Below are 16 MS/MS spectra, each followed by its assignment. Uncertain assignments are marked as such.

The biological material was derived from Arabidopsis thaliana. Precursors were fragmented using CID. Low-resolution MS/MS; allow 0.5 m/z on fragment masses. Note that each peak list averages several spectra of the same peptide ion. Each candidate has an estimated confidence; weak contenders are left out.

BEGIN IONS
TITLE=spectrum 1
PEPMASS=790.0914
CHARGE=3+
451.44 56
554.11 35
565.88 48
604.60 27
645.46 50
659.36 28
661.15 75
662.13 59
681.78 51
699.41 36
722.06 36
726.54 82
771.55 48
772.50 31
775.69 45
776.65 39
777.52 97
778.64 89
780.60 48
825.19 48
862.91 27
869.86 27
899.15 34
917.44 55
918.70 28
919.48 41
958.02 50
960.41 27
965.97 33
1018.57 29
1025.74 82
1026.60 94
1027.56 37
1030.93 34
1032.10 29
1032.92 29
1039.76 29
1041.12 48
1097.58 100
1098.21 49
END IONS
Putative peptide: (itraq8)-IGAIMGLGISYAGSQNDQIR - 0.60
Annotated peaks:
645.46  y(5)
659.36  b(4)
726.54  b(12)^2
862.91  b(15)^2
917.44  y(8)
919.48  b(16)^2
960.41  b(7)
1041.12  b(18)^2
1097.58  b(19)^2

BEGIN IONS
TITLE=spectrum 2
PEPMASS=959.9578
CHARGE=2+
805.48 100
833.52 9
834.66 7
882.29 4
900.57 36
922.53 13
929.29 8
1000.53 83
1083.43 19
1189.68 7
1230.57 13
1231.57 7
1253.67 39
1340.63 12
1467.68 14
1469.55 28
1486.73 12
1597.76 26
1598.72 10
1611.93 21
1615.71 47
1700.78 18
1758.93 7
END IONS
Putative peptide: (itraq8)-EQQDDYAVQSFER - 0.90
Annotated peaks:
805.48  b(4)
1083.43  b(6)
1253.67  b(8)
1340.63  y(11)-17
1467.68  y(12)-18
1597.76  b(11)-18
1615.71  b(11)

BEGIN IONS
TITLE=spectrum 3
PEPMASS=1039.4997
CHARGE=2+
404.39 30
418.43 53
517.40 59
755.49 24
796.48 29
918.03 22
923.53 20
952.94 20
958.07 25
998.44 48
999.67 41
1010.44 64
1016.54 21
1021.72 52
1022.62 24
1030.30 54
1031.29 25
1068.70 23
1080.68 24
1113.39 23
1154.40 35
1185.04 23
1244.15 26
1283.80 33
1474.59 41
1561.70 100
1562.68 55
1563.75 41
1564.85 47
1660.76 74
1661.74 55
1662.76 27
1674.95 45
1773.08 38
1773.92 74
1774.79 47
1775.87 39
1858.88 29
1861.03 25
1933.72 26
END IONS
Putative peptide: (itraq8)-VVAWYDN(deam)EWGYSQR - 0.85; alternatively (itraq8)-VVAWYDNEWGYSQ(deam)R - 0.05
Annotated peaks (first sequence):
404.39  b(1)
796.48  y(6)
923.53  b(5)
1030.30  prec-18^2
1674.95  y(13)

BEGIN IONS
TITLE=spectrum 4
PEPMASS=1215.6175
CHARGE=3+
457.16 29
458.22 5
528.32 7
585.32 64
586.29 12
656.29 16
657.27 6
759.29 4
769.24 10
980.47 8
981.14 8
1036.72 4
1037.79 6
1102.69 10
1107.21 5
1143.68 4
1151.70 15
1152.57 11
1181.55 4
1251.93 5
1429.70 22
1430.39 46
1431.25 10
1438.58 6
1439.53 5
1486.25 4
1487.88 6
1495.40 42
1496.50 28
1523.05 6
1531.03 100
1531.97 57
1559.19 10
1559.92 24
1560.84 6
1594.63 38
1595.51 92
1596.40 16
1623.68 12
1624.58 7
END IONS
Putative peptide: (itraq8)-QIGDEEIDENALEQALSAAVTC(cam)TILAGAGPQR - 0.60
Annotated peaks:
457.16  y(4)
458.22  y(4) M+1
585.32  y(6)
586.29  y(6) M+1
656.29  y(7)
657.27  y(7) M+1
769.24  y(8)
980.47  b(15)^2
1107.21  b(18)-18^2
1143.68  y(11)
1151.70  b(19)^2
1251.93  b(21)^2
1429.70  b(10)-18 or b(24)-18^2
1438.58  b(24)^2
1486.25  b(25)-18^2
1495.40  b(25)^2
1531.03  b(26)^2
1559.19  b(27)^2
1594.63  b(28)^2
1623.68  b(29)^2

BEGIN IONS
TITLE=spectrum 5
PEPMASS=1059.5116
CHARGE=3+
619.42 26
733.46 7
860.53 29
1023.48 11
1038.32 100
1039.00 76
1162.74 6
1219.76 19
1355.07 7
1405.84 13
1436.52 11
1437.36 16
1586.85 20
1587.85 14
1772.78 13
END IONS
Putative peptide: (itraq8)-TM(ox)DWYTQNPEWWGDVSGALLPHPR - 0.35; alternatively (itraq8)-TMDW(ox)YTQNPEWWGDVSGALLPHPR - 0.15; alternatively (itraq8)-TMDWYTQNPEW(ox)WGDVSGALLPHPR - 0.05
Annotated peaks (first sequence):
619.42  y(5)
860.53  y(8) or y(15)^2
1586.85  b(10)
1587.85  b(10) M+1
1772.78  b(11)

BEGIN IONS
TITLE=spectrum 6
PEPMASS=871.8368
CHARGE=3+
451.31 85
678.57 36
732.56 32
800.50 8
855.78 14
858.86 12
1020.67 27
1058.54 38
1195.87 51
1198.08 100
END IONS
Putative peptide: (itraq8)-EVVFEETQTLLSQIQLK(itraq8) - 0.60
Annotated peaks:
451.31  y(1)
1020.67  y(6)

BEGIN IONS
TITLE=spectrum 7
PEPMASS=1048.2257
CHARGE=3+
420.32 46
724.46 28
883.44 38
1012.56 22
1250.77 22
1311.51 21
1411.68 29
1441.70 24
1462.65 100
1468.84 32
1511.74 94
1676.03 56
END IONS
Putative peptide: (itraq8)-ALGEELGVPLEVYGPEATMTGIC(cam)K(itraq8) - 0.60
Annotated peaks:
724.46  y(3)
1411.68  y(10)
1468.84  y(11)
1511.74  b(12)

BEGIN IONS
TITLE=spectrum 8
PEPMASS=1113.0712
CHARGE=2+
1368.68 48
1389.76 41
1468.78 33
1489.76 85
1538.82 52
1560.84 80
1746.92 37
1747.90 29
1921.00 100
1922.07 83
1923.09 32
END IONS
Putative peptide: (itraq8)-SSWATSSVEEVASTGPGIR - 0.90
Annotated peaks:
1368.68  b(10)
1489.76  y(15)
1538.82  b(12)
1560.84  y(16)
1746.92  y(17)
1747.90  y(17) M+1

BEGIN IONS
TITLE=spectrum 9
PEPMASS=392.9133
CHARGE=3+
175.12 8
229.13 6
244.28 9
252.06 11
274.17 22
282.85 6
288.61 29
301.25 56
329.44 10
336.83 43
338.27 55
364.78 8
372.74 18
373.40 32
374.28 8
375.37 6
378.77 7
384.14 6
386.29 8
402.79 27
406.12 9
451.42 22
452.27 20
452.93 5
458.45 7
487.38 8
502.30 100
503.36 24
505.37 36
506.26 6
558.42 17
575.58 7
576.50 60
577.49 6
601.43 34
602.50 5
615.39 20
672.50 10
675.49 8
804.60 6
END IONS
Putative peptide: (itraq8)-TVAVEVVR - 0.99
Annotated peaks:
175.12  y(1)
252.06  y(4)^2
274.17  y(2)
301.25  y(5)^2
329.44  b(4)-18^2
336.83  y(6)^2
338.27  b(4)^2
373.40  y(3)
374.28  y(3) M+1
386.29  y(7)^2
402.79  b(5)^2
406.12  b(1)
487.38  b(2)-18
502.30  y(4)
503.36  y(4) M+1
505.37  b(2)
506.26  b(2) M+1
558.42  b(3)-18
576.50  b(3)
577.49  b(3) M+1
601.43  y(5)
602.50  y(5) M+1
672.50  y(6)
675.49  b(4)
804.60  b(5)

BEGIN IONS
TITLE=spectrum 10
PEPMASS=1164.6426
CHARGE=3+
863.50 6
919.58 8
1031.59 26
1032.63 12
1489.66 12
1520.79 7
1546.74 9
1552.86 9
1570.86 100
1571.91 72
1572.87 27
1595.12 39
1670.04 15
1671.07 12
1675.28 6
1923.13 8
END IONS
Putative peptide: (itraq8)-FTYFTK(itraq8)PESIVPLETVLTADDDIIR - 0.90
Annotated peaks:
863.50  b(4)
1031.59  y(9)
1032.63  y(9) M+1
1520.79  y(24)^2
1546.74  b(22)^2
1552.86  y(14)-18
1570.86  y(14)
1571.91  y(14) M+1
1670.04  y(15)
1671.07  y(15) M+1

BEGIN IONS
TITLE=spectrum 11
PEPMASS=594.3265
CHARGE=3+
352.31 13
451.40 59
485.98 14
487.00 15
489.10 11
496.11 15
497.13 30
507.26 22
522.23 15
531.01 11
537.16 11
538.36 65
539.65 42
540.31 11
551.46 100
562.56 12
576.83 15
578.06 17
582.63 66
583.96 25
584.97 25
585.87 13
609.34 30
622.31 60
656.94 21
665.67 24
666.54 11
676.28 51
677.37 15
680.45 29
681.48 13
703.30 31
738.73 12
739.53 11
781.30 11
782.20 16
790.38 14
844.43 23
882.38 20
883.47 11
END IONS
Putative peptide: (itraq8)-EGNAPAQEAASK(itraq8) - 0.99
Annotated peaks:
451.40  y(1)
487.00  b(7)^2
538.36  y(2)
551.46  b(8)^2
609.34  y(3)
622.31  b(10)^2
656.94  b(11)-18^2
676.28  b(4)
677.37  b(4) M+1
680.45  y(4)
681.48  y(4) M+1
844.43  b(6)

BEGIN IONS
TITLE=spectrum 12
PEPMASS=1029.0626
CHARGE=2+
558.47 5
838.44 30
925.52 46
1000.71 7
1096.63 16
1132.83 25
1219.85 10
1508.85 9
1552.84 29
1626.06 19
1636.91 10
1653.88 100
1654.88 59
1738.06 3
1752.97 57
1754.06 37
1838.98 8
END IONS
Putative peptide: (itraq8)-VTVLGTSGLSGSYVEQR - 0.90
Annotated peaks:
838.44  y(7)
925.52  y(8)
1132.83  b(9)
1219.85  b(10)
1508.85  b(13)-18
1552.84  y(15)
1626.06  b(14)
1636.91  y(16)-17
1653.88  y(16)
1654.88  y(16) M+1
1738.06  b(15)-17

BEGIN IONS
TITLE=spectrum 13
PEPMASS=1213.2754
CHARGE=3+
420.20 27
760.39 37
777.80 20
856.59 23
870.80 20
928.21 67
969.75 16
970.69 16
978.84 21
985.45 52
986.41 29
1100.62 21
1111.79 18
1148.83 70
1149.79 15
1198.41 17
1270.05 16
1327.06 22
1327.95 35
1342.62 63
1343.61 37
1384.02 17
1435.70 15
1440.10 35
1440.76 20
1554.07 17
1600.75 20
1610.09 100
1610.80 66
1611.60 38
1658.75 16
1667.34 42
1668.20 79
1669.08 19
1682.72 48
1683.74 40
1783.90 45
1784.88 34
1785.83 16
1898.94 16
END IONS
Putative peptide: (itraq8)-N(deam)NIIPLVTVFHWDTPQDLEDEYGGFLSGR - 0.45; alternatively (itraq8)-NN(deam)IIPLVTVFHWDTPQDLEDEYGGFLSGR - 0.45
Annotated peaks (first sequence):
420.20  b(1)
760.39  b(4)
777.80  b(11)^2
856.59  y(8)
870.80  b(12)^2
928.21  b(13)^2 or y(24)^3
969.75  b(14)-18^2
978.84  b(14)^2
985.45  y(9)
986.41  y(9) M+1
1100.62  y(10)
1111.79  y(19)^2
1148.83  b(17)^2
1270.05  b(19)^2
1327.06  b(20)^2
1342.62  y(12)
1343.61  y(12) M+1
1440.10  y(25)^2
1554.07  b(11)
1600.75  y(28)-18^2
1610.09  y(28)^2
1682.72  y(15)
1683.74  y(15) M+1
1783.90  y(16)
1784.88  y(16) M+1
1898.94  y(17)

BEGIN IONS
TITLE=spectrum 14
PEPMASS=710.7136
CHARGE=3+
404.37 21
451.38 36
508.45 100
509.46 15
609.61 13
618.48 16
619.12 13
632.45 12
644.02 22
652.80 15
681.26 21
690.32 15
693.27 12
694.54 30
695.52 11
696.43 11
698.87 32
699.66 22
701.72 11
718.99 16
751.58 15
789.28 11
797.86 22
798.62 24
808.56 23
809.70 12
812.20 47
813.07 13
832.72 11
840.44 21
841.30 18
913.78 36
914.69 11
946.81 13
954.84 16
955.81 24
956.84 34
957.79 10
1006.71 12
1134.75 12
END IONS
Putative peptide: (itraq8)-VLN(deam)GMWQTSGGWGK(itraq8) - 0.98
Annotated peaks:
404.37  b(1)
451.38  y(1)
508.45  y(2)
509.46  y(2) M+1
609.61  b(8)-18^2
618.48  b(8)^2
632.45  b(3)
694.54  y(3)
695.52  y(3) M+1
718.99  b(11)^2
751.58  y(4)
798.62  y(12)-18^2
808.56  y(5)
809.70  y(5) M+1
812.20  b(12)^2
840.44  b(13)^2
1006.71  b(6)
1134.75  b(7)

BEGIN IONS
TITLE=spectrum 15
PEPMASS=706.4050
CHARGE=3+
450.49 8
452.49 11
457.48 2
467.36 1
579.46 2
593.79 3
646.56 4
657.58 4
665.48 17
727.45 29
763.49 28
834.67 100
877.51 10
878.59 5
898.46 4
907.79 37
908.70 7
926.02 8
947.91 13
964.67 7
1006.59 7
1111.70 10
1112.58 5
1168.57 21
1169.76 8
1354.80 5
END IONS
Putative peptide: (itraq8)-TFPNLSFGWVNVK(itraq8) - 0.90
Annotated peaks:
646.56  y(3)-18
727.45  b(10)^2
763.49  y(4)
877.51  b(5)
878.59  b(5) M+1
964.67  b(6)
1006.59  y(6)
1111.70  b(7)
1112.58  b(7) M+1
1168.57  b(8)
1169.76  b(8) M+1
1354.80  b(9)

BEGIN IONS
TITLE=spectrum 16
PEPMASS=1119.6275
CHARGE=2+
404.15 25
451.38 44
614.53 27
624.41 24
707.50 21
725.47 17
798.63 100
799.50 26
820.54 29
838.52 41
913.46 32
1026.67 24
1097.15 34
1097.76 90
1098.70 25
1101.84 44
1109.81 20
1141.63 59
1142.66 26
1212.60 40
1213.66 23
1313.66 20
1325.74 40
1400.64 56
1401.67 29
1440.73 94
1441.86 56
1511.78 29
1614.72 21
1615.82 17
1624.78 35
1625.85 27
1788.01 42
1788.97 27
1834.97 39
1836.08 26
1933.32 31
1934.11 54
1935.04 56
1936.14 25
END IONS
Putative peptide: (itraq8)-VGYTISTDALDALYK(itraq8) - 0.99
Annotated peaks:
404.15  b(1)
451.38  y(1)
614.53  y(2)
624.41  b(3)
707.50  b(4)-18
725.47  b(4)
798.63  y(4)
799.50  y(4) M+1
820.54  b(5)-18
838.52  b(5)
913.46  y(5)
1026.67  y(6) or b(7)
1097.76  y(7)
1098.70  y(7) M+1
1141.63  b(8)
1142.66  b(8) M+1
1212.60  y(8) or b(9)
1313.66  y(9)
1325.74  b(10)
1400.64  y(10)
1401.67  y(10) M+1
1440.73  b(11)
1441.86  b(11) M+1
1511.78  b(12)
1614.72  y(12)
1615.82  y(12) M+1
1624.78  b(13)
1625.85  b(13) M+1
1788.01  b(14)
1788.97  b(14) M+1
1834.97  y(14)
1836.08  y(14) M+1